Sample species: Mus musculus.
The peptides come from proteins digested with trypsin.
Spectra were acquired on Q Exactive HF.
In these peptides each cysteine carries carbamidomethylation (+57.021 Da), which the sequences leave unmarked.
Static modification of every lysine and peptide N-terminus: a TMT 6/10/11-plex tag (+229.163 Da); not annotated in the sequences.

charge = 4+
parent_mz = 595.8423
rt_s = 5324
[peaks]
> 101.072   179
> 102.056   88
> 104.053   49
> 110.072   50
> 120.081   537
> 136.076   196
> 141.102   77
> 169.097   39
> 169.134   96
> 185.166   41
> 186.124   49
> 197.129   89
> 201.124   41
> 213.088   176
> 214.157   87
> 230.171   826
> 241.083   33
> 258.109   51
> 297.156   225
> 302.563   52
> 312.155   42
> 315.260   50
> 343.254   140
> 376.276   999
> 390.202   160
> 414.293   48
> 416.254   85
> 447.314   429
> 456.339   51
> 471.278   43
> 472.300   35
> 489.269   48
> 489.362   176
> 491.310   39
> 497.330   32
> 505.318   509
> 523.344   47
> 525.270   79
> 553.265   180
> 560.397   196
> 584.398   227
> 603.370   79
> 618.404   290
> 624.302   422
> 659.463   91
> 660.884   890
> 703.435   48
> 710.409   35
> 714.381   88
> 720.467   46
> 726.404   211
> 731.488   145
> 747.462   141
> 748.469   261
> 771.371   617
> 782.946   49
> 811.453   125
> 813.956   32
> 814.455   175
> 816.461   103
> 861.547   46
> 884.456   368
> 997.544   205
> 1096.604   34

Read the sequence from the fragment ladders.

Precursor m/z = 595.8423, charge = 4+, neutral mass = 2379.340 Da.

y fragments, read from the C-terminus, starting with one water and one proton (19.018):
y1 376.276: +357.258 = K(+229.16)
y2 505.318: +129.042 = E
y3 618.404: +113.086 = L/I
y4 731.488: +113.084 = L/I
Difference between MH+ and the last y ion: 1648.86 = a gap, not read here

b ions, from the N-terminus, starting at a proton (1.007):
b1 390.202: +389.195 = C(+57.02) with the terminal +229.16
b2 553.265: +163.063 = Y
b3 624.302: +71.037 = A
b4 771.371: +147.069 = F
b5 884.456: +113.085 = L/I
b6 997.544: +113.088 = L/I
b7 1096.604: +99.060 = V

Joining the ladders at b 1096.604 and y 731.488: 553.26 = a gap, not read here

That gives CYAFLLV<553.26>LLEK; these steps do not settle the rest. Read L as L or I.

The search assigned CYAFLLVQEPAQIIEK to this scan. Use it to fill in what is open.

QEPAQ accounts for the 553.26 gap (calc. 553.250).
Total: 2379.328 Da calculated, 2379.340 Da from the precursor.

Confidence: confident
Labelled peaks: [(376.276, "y_1"), (230.171, "cleaved tag"), (771.371, "b_4"), (120.081, "immonium F"), (505.318, "y_2"), (624.302, "b_3"), (884.456, "b_5"), (618.404, "y_3"), (297.156, "PAQ internal"), (997.544, "b_6"), (136.076, "immonium Y"), (553.265, "b_2"), (101.072, "immonium Q"), (390.202, "b_1"), (731.488, "y_4"), (102.056, "immonium E"), (525.270, "a_2"), (141.102, "PA-CO internal"), (258.109, "QE internal"), (169.097, "PA internal"), (1096.604, "b_7")]